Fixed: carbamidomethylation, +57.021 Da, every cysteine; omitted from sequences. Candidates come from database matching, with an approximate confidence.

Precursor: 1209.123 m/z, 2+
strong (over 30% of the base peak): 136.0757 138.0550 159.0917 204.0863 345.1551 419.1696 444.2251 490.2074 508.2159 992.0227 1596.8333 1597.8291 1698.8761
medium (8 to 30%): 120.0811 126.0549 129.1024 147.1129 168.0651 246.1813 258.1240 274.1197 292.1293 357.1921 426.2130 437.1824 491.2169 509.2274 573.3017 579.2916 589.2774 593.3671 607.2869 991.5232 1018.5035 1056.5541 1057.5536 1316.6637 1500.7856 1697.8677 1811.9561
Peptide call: YSWAVITPALCVGCFVFSLVK
How sure: fairly high, 90%
Monoisotopic mass: 2416.2323 Da
Intensity explained: 57%
Bonds covered: 9 of 20
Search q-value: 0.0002
Source protein: Sodium- and chloride-dependent taurine transporter (Slc6a6, O35316)
Residues: 506-526
Protein's organism: Mus musculus
Order not shown by the fragments: Y1-W3, P8-V12, G13-V16, F17-L19
Explained peaks:
120.0811 immonium F
129.1024 y1-H2O
136.0757 immonium Y
147.1129 y1
159.0917 immonium W
246.1813 y2
258.1240 internal-WA
274.1197 internal-SW
345.1551 internal-SWA
357.1921 internal-WAV
419.1696 b3-H2O
437.1824 b3
444.2251 internal-SWAV
490.2074 b4-H2O
508.2159 b4
579.2916 a5
589.2774 b5-H2O
593.3671 y5
607.2869 b5
1056.5541 y9
1057.5536 y9 iso1
1596.8333 y14
1697.8677 y15

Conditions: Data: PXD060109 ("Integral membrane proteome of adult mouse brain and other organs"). organism=Mus musculus. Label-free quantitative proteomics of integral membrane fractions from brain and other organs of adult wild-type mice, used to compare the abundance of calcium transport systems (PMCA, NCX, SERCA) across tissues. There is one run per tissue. Recorded for this sample: genotype: wild type; material: kidney; extract: integral membrane fraction (carbonate-extracted); time: adult. The sample was digested using trypsin.